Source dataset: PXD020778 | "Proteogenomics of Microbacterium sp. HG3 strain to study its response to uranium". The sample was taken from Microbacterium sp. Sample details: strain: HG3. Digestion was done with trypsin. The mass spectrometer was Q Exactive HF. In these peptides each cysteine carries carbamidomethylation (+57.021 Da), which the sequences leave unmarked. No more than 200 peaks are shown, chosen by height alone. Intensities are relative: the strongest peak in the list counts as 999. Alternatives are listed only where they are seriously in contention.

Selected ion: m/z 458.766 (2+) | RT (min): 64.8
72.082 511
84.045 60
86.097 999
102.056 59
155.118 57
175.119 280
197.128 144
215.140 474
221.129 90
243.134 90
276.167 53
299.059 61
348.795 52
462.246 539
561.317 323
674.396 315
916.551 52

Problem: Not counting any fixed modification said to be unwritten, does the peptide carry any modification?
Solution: Nope.

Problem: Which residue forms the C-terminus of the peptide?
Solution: That is arginine (R).

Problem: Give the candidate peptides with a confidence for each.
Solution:
- ELLVWTR - 0.99

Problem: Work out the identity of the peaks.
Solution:
mz,ion
175.119,y1
276.167,y2
462.246,y3
561.317,y4
674.396,y5
243.134,b2
102.056,a1
215.140,a2
72.082,V immonium
84.045,E-H2O immonium
86.097,L/I immonium

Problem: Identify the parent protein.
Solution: Uncharacterized protein (MLI01_03120, A0A4Y4B561, Microbacterium maritypicum), residues 242 to 248 (shared; other genes: 3).

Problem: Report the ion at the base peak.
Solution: Ion L/I immonium is the peak at m/z 86.097: the immonium ion of leucine or isoleucine.

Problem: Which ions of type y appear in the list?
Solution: y1, y2, y3, y4 and y5.